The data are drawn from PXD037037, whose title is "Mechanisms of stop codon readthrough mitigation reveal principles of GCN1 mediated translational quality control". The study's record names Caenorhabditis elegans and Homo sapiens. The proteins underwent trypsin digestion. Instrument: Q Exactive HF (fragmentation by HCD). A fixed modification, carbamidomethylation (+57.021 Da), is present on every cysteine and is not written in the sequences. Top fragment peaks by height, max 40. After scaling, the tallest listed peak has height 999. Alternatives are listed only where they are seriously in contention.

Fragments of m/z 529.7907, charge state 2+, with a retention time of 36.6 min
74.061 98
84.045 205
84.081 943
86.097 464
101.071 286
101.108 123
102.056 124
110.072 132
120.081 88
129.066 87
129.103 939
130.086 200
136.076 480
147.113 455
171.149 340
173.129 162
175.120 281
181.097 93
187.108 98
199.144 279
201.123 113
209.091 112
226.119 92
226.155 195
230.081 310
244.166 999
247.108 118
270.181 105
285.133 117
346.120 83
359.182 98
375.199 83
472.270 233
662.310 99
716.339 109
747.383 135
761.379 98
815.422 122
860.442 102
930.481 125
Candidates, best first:
#1 KSEEIEVPK - 99%
Calculated mass: 1057.5655 Da
Precursor mass error: +1.2 ppm
Explained intensity: 56%
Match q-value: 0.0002
Stretches of unproven order: S2-I5
Interpreted peaks: 84.045 E-H2O immonium | 84.081 K-NH3 immonium | 86.097 L/I immonium | 101.108 a1 | 102.056 E immonium | 129.103 y1-H2O | 130.086 y1-NH3 | 147.113 y1 | 226.155 y2-H2O | 244.166 y2 | 472.270 y4 | 716.339 b6 | 815.422 b7 | 930.481 y8